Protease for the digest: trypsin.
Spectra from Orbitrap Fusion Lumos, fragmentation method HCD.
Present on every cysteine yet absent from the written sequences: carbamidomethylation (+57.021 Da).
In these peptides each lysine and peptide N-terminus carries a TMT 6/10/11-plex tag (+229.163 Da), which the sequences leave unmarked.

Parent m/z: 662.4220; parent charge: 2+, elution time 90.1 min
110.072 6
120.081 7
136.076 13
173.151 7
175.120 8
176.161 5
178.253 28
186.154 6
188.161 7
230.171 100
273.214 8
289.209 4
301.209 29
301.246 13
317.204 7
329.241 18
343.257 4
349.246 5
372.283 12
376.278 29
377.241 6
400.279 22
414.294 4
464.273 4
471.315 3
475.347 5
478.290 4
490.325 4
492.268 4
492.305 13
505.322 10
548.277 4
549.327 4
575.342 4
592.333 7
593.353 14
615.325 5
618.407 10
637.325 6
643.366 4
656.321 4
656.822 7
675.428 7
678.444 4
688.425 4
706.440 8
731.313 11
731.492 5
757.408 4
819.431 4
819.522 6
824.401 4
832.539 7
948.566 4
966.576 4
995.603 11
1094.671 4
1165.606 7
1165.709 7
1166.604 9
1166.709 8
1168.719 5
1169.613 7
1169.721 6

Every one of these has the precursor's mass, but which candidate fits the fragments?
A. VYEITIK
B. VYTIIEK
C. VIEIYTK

Option B.

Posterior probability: 99%
Identified fragments: {"376.278": "y1", "505.322": "y2", "618.407": "y3", "731.492": "y4", "832.539": "y5", "995.603": "y6", "329.241": "b1", "492.305": "b2", "593.353": "b3", "706.440": "b4", "819.522": "b5", "948.566": "b6", "575.342": "b3-H2O", "688.425": "b4-H2O", "301.246": "a1", "678.444": "a4", "136.076": "Y immonium", "230.171": "intact tag"}